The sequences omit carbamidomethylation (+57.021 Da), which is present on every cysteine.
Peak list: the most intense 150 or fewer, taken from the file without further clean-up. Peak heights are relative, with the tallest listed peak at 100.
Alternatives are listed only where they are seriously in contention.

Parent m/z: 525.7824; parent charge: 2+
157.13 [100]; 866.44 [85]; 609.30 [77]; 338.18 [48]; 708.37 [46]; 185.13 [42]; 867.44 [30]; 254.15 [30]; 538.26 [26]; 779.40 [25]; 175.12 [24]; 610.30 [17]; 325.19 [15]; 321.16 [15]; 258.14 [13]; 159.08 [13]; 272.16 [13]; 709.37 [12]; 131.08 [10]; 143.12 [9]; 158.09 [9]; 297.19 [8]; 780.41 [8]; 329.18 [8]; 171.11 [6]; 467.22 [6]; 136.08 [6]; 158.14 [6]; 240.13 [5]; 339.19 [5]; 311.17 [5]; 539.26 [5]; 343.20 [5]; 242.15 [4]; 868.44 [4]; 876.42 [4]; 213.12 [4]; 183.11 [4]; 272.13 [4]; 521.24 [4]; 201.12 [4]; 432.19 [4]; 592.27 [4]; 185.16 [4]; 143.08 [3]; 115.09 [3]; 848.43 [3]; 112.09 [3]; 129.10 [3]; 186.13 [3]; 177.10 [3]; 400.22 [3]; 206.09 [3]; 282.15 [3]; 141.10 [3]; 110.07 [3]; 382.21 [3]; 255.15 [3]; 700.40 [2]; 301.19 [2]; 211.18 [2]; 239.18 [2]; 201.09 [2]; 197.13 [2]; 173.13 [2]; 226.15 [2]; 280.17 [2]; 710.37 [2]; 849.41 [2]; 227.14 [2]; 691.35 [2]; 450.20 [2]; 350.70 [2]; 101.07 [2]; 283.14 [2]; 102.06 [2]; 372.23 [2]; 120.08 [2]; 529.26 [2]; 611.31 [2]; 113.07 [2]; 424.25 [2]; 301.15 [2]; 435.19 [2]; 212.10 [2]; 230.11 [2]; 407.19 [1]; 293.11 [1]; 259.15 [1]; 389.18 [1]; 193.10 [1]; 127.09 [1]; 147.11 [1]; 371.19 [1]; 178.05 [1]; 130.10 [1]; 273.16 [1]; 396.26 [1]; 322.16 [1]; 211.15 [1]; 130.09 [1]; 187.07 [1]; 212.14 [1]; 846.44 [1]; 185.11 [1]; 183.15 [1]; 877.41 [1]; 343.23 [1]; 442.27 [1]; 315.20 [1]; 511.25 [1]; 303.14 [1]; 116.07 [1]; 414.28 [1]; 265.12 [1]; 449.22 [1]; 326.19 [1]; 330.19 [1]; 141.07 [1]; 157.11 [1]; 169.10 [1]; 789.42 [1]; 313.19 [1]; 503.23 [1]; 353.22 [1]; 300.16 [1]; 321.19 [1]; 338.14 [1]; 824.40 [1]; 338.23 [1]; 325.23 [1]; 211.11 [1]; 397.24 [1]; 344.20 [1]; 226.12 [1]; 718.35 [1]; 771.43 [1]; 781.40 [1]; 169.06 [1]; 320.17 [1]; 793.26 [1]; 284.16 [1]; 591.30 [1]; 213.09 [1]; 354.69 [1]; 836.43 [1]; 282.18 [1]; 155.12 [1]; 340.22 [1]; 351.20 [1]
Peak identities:
y(1): 175.12
y(2): 338.18
y(3): 467.22
y(4): 538.26
y(5): 609.30
y(6): 708.37
y(6)++: 354.69
y(7): 779.40
y(8): 866.44
b(2): 185.13
b(3): 272.16
b(4): 343.20
y(1)-H2O: 157.11
y(1)-NH3: 158.09
y(2)-H2O: 320.17
y(2)-NH3: 321.16
y(3)-H2O: 449.22
y(3)-NH3: 450.20
y(4)-NH3: 521.24
y(5)-NH3: 592.27
y(6)-NH3: 691.35
y(8)-H2O: 848.43
y(8)-NH3: 849.41
b(3)-H2O: 254.15
b(4)-H2O: 325.19
b(5)-H2O: 424.25
a(2): 157.13
a(4): 315.20
AA-CO internal: 115.09
SA-CO internal: 131.08
SA-H2O internal: 141.07
AA internal: 143.08
AV-CO internal: 143.12
SA internal: 159.08
AV internal: 171.11
LS-CO internal: 173.13
LS-H2O internal: 183.11
AE internal: 201.09
LS internal: 201.12
SAV-H2O internal: 240.13
AVA internal: 242.15
SAV internal: 258.14
EY-CO internal: 265.12
AAE internal: 272.13
EY internal: 293.11
AVAA internal: 313.19
SAVA internal: 329.18
VAAE internal: 371.19
AAEY internal: 435.19
imm. E: 102.06
imm. R-NH3: 112.09
imm. Y: 136.08
a(2) isotope: 158.14
b(2) isotope: 186.13
b(3)-H2O isotope: 255.15
SAV internal isotope: 259.15
b(3) isotope: 273.16
y(2)-NH3 isotope: 322.16
SAVA internal isotope: 330.19
y(2) isotope: 339.19
b(4) isotope: 344.20
y(4) isotope: 539.26
y(5) isotope: 610.30
y(5) 2nd isotope: 611.31
y(6) isotope: 709.37
y(6) 2nd isotope: 710.37
y(7) isotope: 780.41
y(8) isotope: 867.44
y(8) 2nd isotope: 868.44
Call: ALSAVAAEYR
Conf.: 0.99
Elemental formula: C46H75N13O15
Monoisotopic mass: 1049.5506 Da
Cleavages seen: 8 of 9
Protein: Large ribosomal subunit protein uL10 (rplJ, A0A177PJ23)
Stretches of unproven order: A1-L2

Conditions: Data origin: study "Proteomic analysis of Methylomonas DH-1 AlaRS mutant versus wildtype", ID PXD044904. Sampled organism(s): Methylomonas sp. The study asks why a single-point mutation (L219M) in alanyl-tRNA synthetase raises lactate tolerance in the methanotroph Methylomonas sp. DH-1. Whole-cell proteomes of strains carrying wild-type AlaRS or AlaRS L219M were compared under normal growth and lactate stress. The proteins had been digested by trypsin. Acquisition details: instrument Q Exactive Plus, fragmentation HCD.